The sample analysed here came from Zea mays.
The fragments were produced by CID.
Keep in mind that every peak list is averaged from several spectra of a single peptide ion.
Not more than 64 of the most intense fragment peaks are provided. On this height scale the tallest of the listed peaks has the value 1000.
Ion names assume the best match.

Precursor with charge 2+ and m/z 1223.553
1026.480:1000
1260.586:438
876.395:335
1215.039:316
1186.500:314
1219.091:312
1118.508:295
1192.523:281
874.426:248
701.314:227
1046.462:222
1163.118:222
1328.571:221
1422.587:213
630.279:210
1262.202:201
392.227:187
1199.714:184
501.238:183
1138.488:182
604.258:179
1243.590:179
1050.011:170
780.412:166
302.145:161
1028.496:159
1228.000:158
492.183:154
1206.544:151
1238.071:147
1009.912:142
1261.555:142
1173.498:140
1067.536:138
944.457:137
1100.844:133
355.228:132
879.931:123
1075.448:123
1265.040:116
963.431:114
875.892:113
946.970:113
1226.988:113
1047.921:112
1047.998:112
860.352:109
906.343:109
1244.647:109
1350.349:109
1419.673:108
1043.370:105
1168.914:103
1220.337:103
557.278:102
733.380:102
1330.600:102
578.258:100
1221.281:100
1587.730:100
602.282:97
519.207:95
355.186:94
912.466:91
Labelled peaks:
501.238: y3 +YYR
630.279: y4 +E
701.314: y5 +A
1026.480: y8 +PDI
1186.500: y9 +C(cam)
1328.571: y11 +AA
1138.488: y22(2+)
355.228: b4
557.278: b6 +SD
876.395: b9 +GFD
1118.508: b13
Matches:
- VAAISDGFDGGGAAAC(cam)PDIAEYYR	0.90
Modified residues: carbamidomethylation on C16
Chemical formula: C106H156N28O37S
Theoretical neutral mass: 2445.0907 Da
Share of listed intensity explained: 28%
Bond coverage: 10 of 23
Stretches of unproven order: V1-A2, A3-I4, S5-D6, G7-D9, G10-A13, P17-I19, Y22-R24